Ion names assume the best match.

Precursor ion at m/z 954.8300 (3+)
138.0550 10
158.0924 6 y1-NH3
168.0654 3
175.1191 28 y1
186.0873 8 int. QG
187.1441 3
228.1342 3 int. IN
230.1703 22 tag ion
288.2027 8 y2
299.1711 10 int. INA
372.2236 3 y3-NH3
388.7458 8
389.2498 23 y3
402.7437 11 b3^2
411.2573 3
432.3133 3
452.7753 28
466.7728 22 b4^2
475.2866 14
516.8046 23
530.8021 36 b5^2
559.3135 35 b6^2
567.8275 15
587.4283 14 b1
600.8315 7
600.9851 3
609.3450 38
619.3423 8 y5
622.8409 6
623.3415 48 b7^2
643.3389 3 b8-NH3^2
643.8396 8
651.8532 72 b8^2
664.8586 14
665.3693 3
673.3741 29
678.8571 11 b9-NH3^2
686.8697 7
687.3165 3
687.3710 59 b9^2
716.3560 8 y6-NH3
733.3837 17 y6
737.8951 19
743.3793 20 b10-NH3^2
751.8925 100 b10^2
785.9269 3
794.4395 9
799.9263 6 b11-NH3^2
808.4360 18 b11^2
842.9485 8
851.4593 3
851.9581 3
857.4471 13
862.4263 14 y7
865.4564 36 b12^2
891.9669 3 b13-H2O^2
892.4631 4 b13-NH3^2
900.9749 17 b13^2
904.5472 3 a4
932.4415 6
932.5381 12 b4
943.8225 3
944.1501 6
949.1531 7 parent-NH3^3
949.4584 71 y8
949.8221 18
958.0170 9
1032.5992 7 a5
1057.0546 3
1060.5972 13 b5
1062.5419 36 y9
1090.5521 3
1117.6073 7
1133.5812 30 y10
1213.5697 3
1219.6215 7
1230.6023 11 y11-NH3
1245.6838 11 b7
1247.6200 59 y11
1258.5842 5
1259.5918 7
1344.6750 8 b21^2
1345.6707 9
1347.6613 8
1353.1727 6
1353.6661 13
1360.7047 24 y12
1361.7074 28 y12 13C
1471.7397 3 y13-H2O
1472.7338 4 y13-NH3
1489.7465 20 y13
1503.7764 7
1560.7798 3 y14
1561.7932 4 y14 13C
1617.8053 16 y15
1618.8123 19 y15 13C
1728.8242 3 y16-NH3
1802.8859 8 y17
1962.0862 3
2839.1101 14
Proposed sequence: [+229.1629]-K[+229.1629]GC[+57.0215]QQGQGAEINAISENTETLR
Match probability: 0.99
PTMs: a TMT 6/10/11-plex tag on the N-terminus, a TMT 6/10/11-plex tag on K1 and carbamidomethylation on C3 | Elemental formula: C112[13C]8H202N34[15N]2O42S | Monoisotopic mass: 2861.4707 Da | Precursor mass error: -0.9 ppm | Cleavages seen: 19 of 21 | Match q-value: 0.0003 | Organism: Homo sapiens | Neutral mass: 2861.468 Da

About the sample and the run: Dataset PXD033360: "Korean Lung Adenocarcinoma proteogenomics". Origin (species): Homo sapiens. Experimental condition: material: lung tissue; clinical group: never-smoker lung adenocarcinoma without EGFR or ALK alteration; extract: tryptic peptides, high-pH reversed-phase fraction, global proteome; fraction: 12. Protease for the digest: trypsin. Setup: Q Exactive, HCD.